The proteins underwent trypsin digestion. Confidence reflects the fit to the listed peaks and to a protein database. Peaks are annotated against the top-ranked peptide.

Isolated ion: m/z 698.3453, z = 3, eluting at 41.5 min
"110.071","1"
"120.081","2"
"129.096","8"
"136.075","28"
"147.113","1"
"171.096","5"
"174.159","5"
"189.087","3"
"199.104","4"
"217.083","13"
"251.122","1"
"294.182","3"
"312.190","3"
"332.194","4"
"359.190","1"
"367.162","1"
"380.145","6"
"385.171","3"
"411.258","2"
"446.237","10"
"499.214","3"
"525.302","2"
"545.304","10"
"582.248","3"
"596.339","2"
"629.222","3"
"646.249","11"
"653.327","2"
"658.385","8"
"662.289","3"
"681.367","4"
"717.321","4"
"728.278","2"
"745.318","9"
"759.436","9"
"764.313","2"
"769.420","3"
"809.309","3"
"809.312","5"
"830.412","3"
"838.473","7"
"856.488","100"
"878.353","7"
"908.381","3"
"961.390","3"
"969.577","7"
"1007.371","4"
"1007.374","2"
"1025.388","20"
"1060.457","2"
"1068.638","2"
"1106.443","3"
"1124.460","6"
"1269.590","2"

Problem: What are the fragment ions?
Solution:
  147.11 y1
  332.19 y4
  446.24 y5
  545.30 y6
  658.39 y7
  759.44 y8
  856.49 y9
  969.58 y10
  1068.64 y11
  217.08 b2
  380.15 b3
  764.31 b7
  878.35 b8
  1025.39 b9
  1124.46 b10
  838.47 y9-18
  961.39 b9-64
  1007.37 b9-18
  1060.46 b10-64
  1106.44 b10-18
  189.09 a2
  294.18 internal-IPT-18
  312.19 internal-IPT
  385.17 internal-PGTE
  411.26 internal-VIPT
  499.21 internal-PGTEN
  525.30 internal-PTIVN
  596.34 internal-PTIVNA
  646.25 internal-PGTENM[Oxidation]
  136.08 imm Y

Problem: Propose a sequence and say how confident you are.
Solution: TDYPGTENM[Oxidation]VIPTIVNAGGK 99%

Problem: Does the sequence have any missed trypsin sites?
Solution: No.

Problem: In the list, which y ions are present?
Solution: y1, y4, y5, y6, y7, y8, y9, y10 and y11.